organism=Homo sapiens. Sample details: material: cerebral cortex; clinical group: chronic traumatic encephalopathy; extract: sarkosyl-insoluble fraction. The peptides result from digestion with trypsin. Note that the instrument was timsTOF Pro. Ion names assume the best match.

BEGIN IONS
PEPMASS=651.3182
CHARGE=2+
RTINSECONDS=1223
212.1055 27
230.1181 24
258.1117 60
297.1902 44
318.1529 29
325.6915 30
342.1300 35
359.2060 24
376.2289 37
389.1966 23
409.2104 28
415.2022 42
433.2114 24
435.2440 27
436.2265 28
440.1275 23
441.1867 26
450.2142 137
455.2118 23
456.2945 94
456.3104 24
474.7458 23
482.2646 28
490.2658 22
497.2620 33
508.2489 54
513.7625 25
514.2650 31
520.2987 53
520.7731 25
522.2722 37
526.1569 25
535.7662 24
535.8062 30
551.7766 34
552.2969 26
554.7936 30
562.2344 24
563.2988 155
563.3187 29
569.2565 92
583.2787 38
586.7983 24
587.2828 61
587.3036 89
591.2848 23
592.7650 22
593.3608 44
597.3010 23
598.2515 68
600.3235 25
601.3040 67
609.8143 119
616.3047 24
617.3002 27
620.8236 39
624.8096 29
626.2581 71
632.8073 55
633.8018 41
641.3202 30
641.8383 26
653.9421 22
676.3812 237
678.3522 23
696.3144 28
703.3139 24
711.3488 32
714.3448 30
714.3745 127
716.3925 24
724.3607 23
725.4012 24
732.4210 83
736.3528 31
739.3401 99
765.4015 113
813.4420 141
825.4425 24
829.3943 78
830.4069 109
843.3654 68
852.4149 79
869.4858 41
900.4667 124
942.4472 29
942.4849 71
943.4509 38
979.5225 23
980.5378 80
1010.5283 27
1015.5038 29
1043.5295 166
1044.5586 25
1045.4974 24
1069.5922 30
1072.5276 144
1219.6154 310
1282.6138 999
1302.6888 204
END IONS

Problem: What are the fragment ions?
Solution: 212.11 = b3-H2O; 230.12 = b3; 450.21 = y3; 508.25 = y8 2+; 563.30 = y4; 587.28 = y10 2+; 626.26 = b7; 676.38 = y5; 711.35 = a8; 739.34 = b8; 813.44 = y6; 852.41 = b9; 900.47 = y7; 1015.50 = y8; 1072.53 = y9

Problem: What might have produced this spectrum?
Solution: GATGDSHLLC[+71.0371]TR (confidence 0.99)